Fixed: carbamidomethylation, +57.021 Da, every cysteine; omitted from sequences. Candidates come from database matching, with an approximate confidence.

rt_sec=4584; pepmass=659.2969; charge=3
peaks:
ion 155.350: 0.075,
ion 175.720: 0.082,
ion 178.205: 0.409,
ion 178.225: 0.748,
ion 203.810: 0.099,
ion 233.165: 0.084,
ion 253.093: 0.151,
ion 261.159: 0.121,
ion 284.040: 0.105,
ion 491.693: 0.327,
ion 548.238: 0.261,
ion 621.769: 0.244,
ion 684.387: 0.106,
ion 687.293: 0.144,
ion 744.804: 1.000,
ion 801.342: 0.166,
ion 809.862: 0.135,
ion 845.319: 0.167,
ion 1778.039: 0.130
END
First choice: HDWNYEHLFMDIK(+114.04)N
Assignment confidence: very high, 99%
Theoretical neutral mass: 1974.8683 Da
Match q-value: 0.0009
From protein: E3 ubiquitin-protein ligase RNF213 (RNF213, Q63HN8)
Residues: 4983-4996
Precursor neutral mass: 1974.869 Da
Cleavage: one end was not made by the enzyme
Order not shown by the fragments: H1-D2, W3-E6, K13-N14
Matched peaks: LF-CO internal 233.17; b2+ 253.09; LF internal 261.16; b7++ 491.69; b8++ 548.24; b9++ 621.77; b10++ 687.29; b11++ 744.80; b12++ 801.34; b6+ 845.32

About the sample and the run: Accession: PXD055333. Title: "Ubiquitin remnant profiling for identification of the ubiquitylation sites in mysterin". Sample origin: Homo sapiens. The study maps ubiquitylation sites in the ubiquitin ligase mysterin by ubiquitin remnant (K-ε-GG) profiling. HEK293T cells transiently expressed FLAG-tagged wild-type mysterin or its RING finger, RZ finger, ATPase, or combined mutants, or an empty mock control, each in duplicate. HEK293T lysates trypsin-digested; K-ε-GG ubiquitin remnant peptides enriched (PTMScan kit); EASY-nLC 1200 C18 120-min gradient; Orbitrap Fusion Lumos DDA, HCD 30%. Sample conditions: strain: HEK293T; material: cells; genotype: mysterin RING finger mutant (H4014N) overexpression; extract: K-ε-GG ubiquitin remnant peptide enrichment. Digestion was done with trypsin. MS/MS on Orbitrap Fusion Lumos, fragmentation by HCD.